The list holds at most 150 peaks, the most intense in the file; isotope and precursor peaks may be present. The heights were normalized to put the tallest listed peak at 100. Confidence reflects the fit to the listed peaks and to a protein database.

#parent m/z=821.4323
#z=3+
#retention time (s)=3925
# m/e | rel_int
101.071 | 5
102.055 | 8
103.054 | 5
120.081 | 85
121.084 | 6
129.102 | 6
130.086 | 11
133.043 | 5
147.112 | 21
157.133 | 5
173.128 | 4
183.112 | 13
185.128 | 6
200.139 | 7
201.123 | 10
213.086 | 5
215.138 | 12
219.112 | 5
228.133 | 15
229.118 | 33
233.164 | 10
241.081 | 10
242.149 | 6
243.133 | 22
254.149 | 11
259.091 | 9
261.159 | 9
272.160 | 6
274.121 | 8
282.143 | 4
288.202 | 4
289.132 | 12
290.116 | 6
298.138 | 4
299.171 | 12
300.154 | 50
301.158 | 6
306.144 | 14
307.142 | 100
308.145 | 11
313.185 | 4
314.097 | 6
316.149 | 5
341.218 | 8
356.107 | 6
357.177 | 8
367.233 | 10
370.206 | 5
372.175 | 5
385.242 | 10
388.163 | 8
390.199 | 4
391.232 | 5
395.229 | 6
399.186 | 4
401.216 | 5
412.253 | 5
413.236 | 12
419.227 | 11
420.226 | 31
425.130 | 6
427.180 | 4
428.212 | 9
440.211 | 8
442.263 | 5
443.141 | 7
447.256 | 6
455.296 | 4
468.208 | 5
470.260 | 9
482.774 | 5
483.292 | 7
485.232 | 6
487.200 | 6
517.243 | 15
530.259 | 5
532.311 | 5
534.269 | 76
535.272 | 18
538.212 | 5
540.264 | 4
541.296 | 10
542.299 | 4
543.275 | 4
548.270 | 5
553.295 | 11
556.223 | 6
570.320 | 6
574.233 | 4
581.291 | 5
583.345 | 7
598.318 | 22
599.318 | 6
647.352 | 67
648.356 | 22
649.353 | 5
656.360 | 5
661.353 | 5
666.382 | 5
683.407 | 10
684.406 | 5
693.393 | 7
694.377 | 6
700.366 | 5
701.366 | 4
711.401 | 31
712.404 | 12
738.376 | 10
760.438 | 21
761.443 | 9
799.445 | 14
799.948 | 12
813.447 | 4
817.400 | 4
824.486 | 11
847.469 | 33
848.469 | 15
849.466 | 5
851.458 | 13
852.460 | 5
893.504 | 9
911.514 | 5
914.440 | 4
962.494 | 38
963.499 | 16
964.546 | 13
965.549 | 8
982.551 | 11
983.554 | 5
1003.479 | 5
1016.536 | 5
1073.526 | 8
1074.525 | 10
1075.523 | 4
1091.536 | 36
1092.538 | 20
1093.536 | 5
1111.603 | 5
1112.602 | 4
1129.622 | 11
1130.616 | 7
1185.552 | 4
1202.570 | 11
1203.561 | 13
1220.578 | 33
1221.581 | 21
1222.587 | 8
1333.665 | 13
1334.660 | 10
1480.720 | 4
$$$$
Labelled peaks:
y1 +K: 147.11
y2 +C[Carbamidomethyl]: 307.14
y3 +I: 420.23
y4 +N: 534.27
y5 +L: 647.35
y6 +L: 760.44
y7 +S: 847.47
y8 +D: 962.49
y9 +E: 1091.54
y10 +E: 1220.58
y11 +L: 1333.67
y12 +F: 1480.72
b2 +LD: 229.12
b3 +A: 300.15
b4 +L: 413.24
b5 +Q: 541.30
b6 +G: 598.32
b7 +I: 711.40
b8 +L: 824.49
b9 +S: 911.51
b10 +A: 982.55
b11 +F: 1129.62
y1-H2O: 129.10
y1-NH3: 130.09
y2-H2O: 289.13
y2-NH3: 290.12
y4-NH3: 517.24
y9-H2O: 1073.53
y10-H2O: 1202.57
y10-NH3: 1203.56
b3-H2O: 282.14
b4-H2O: 395.23
b6-NH3: 581.29
b7-H2O: 693.39
b7-NH3: 694.38
b9-H2O: 893.50
b10-H2O: 964.55
b11-H2O: 1111.60
a2: 201.12
a3: 272.16
a4: 385.24
a6: 570.32
a7: 683.41
int AL-CO: 157.13
int AL: 185.13
int LN-CO: 200.14
int LE-CO: 215.14
int AF: 219.11
int LN: 228.13
int FL-CO: 233.16
int EE-H2O: 241.08
int LQ: 242.15
int LE: 243.13
int EE: 259.09
int FL: 261.16
int IC[Carbamidomethyl]: 274.12
int DSL-H2O: 298.14
int LQG: 299.17
int SAF: 306.14
int ALQ: 313.19
int DSL: 316.15
int LLN: 341.22
int ALQG: 370.21
int LEE: 372.18
int NIC[Carbamidomethyl]: 388.16
int FLE: 390.20
int LQGI: 412.25
int LSAF: 419.23
int DALQ: 428.21
int LEED: 487.20
immonium Q: 101.07
immonium E: 102.06
immonium F: 120.08
immonium C(cam): 133.04
immonium F isotope: 121.08
b3 isotope: 301.16
y2 isotope: 308.15
y4 isotope: 535.27
b5 isotope: 542.30
b6 isotope: 599.32
y5 isotope: 648.36
y5 2nd isotope: 649.35
a7 isotope: 684.41
b7 isotope: 712.40
y6 isotope: 761.44
y7 isotope: 848.47
y7 2nd isotope: 849.47
y8 isotope: 963.50
b10-H2O isotope: 965.55
b10 isotope: 983.55
y9-H2O isotope: 1074.53
y9-H2O 2nd isotope: 1075.52
y9 isotope: 1092.54
y9 2nd isotope: 1093.54
b11-H2O isotope: 1112.60
b11 isotope: 1130.62
y10 isotope: 1221.58
y10 2nd isotope: 1222.59
y11 isotope: 1334.66
Leading candidate: LDALQGILSAFLEEDSLLNIC[Carbamidomethyl]K (prob. 99%)
Modified residues: carbamidomethylation on C21
Precursor mass error: -1.0 ppm
Bonds covered: 20 of 21
Source protein: Coiled-coil domain-containing protein 43 (CCDC43, Q96MW1)
Protein positions: 57-78
Neutral mass: 2461.275 Da
Order taken from the database: L1-D2

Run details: Sample from Homo sapiens. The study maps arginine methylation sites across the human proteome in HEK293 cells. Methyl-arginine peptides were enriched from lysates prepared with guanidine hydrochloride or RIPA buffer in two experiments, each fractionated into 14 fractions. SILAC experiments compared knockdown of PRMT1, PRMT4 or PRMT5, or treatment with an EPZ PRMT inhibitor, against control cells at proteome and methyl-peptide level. Sample conditions: strain: HEK293; material: cells; extract: total proteome; method: SILAC labelling; fraction: 06. The protease here was trypsin. Spectra were acquired by HCD fragmentation.